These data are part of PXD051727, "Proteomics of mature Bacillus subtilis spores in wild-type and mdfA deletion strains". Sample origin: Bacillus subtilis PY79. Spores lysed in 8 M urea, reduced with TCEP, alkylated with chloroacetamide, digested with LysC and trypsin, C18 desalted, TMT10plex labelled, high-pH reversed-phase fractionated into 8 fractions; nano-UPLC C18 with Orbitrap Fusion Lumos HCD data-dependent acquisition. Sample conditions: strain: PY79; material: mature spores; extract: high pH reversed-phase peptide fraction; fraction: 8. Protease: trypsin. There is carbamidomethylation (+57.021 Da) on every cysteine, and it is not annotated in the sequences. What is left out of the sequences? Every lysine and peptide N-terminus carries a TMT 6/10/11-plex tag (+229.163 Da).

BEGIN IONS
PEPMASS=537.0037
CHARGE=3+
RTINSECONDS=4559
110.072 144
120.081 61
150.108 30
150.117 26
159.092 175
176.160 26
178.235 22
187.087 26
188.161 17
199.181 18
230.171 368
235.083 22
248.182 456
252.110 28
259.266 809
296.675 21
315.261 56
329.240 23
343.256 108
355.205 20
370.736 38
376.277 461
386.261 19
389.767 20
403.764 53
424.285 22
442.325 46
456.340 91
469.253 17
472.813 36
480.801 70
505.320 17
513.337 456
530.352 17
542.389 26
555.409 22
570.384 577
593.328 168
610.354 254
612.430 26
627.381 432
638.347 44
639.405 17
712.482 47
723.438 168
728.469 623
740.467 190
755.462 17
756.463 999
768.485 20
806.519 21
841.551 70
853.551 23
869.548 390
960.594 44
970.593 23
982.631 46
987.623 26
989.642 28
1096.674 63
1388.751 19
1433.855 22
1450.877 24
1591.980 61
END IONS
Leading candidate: ILGGWIINHK (prob. 99%)
Chemical formula: C71[13C]8H127N17[15N]2O16; Share of listed intensity explained: 70%; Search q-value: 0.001; Protein match: Spore coat protein E (cotE, P14016); Residues: 35-44; Cleavage: one end was not made by the enzyme
Matched peaks: {"y1": 376.277, "y2": 513.337, "y3": 627.381, "y4": 740.467, "y4++": 370.736, "y5": 853.551, "b1": 343.256, "b2": 456.340, "b4": 570.384, "b5": 756.463, "b6": 869.548, "b7": 982.631, "b8": 1096.674, "y3-NH3": 610.354, "y4-NH3": 723.438, "a1": 315.261, "a4": 542.389, "a5": 728.469, "a6": 841.551, "int NH": 252.110, "H immonium": 110.072, "W immonium": 159.092, "cleaved tag": 230.171}